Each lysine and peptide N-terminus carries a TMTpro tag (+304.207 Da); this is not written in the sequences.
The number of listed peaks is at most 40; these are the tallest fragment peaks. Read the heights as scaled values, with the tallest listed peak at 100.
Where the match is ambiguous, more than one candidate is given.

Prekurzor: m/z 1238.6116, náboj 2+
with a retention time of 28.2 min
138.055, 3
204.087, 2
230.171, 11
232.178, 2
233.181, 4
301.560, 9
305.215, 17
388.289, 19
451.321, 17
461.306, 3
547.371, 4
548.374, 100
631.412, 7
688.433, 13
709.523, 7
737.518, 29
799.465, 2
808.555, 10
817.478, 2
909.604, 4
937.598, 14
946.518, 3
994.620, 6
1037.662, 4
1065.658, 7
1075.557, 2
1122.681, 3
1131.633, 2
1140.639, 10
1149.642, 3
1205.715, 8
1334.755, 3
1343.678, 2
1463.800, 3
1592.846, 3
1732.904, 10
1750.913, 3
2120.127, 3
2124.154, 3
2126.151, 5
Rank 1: KAEGAGT[Phospho]EEEGT[Phospho]PK
Reliability: almost certain
PTMs: phosphorylation on T7 and phosphorylation on T12
Elemental formula: C81[13C]21H171N19[15N]6O40P2
Calculated monoisotopic mass: 2475.2117 Da
Bonds covered: 8 of 13
Observed mass: 2475.209 Da
Order not shown by the fragments: T7-T12
Peak assignments:
y2: 548.374
b1: 737.518
intact tag: 305.215
y1: 451.321
b3: 937.598
y4-H3PO4: 688.433
b2: 808.555
b7-H3PO4: 1205.715
a1: 709.523
y3-H3PO4: 631.412
b5: 1065.658
b4: 994.620
a5: 1037.662
a3: 909.604
b6: 1122.681
b8-H3PO4: 1334.755
b9-H3PO4: 1463.800
b10-H3PO4: 1592.846
y6-H3PO4: 946.518
y7-H3PO4: 1075.557
y5-H3PO4: 817.478

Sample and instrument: The material is from Mus musculus. Brains lysed, digested, labeled with 16 TMT tags and pooled; basic pH RP fractionation, 95% phosphopeptide enrichment and 5% whole proteome; nano-LC 2.5 h (proteome) or 4 h (phospho) gradient on Q Exactive HF. Conditions of this sample: material: brain. The proteins had been digested by trypsin. Acquisition: HCD on Q Exactive HF.